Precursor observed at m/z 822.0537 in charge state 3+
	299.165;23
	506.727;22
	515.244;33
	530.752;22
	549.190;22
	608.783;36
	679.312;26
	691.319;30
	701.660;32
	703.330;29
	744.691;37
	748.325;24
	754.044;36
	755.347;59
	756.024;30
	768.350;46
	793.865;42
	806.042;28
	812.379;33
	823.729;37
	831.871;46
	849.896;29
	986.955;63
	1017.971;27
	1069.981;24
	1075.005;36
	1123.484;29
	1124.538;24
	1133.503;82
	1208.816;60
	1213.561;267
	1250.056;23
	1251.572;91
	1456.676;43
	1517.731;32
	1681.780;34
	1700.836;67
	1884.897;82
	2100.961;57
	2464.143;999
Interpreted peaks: 515.244 y8++ | 1213.561 y10+ +PS | 1456.676 y12+ +KD | 849.896 y14++ +LE | 1884.897 y15+ +W | 2100.961 y17+ +ES | 755.347 y18+++ +Y | 1251.572 b10+ | 506.727 y8-NH3++ | 1681.780 y14-NH3+ | 748.325 b6-H2O+ | 2464.143 precursor+
Ranking:
- SLYESWLEKDPSPENKEC(cam)PR (0.90)
Modifications: carbamidomethylation on C18
Chemical formula: C107H162N28O37S
Precursor mass error: +0.7 ppm
Matched intensity: 63%
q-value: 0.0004
Protein: N-acetylated-alpha-linked acidic dipeptidase 2 (Naalad2, Q9CZR2)
Position in protein: 482-501
Observed mass: 2463.139 Da

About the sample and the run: The sample was prepared from Mus musculus. Sample details: material: sperm from caudal epididymis; time: 8 weeks old; multiplexed genotypes: Tmem232 knockout and wild type. Protease for the digest: trypsin. Instrument for these spectra: timsTOF Pro. Where isotope peaks gave a fragment's charge, it was converted to its singly charged m/z.